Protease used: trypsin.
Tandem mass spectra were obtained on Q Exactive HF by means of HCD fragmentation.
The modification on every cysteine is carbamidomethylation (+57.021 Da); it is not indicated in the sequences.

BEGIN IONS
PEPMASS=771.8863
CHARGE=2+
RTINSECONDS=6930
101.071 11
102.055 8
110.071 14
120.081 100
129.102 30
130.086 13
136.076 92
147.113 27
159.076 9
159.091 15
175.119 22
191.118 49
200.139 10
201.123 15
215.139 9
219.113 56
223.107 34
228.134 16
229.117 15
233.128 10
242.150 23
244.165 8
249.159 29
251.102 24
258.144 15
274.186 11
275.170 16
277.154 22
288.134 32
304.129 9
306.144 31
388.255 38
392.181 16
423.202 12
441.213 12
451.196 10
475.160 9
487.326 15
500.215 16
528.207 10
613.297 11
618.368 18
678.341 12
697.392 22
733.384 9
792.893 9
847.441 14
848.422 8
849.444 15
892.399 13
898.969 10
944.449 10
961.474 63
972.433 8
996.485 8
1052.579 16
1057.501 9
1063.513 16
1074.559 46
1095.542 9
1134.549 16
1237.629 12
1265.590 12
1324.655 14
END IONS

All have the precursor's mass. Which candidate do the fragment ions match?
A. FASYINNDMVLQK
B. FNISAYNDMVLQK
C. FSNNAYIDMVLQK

The answer is FASYINNDMVLQK, option A. Totals of matched b and y ions: 13 for A, 7 for B and 6 for C.

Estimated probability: 99%
Fragment ions: imm(Q) = 101.071, imm(F) = 120.081, y1-H2O+ = 129.102, y1-NH3+ = 130.086, imm(Y) = 136.076, y1+ = 147.113, int AS = 159.076, a2+ = 191.118, int IN-CO = 200.139, b2+ = 219.113, int SY-CO = 223.107, int IN = 228.134, int LQ = 242.150, int YI-CO = 249.159, int SY = 251.102, y2-NH3+ = 258.144, y2+ = 275.170, int YI = 277.154, b3-H2O+ = 288.134, b3+ = 306.144, y3+ = 388.255, b4-H2O+ = 451.196, int NNDM = 475.160, y4+ = 487.326, y5+ = 618.368, y6+ = 733.384, y7+ = 847.441, y8-NH3+ = 944.449, y8+ = 961.474, y9+ = 1074.559, y10+ = 1237.629, y11+ = 1324.655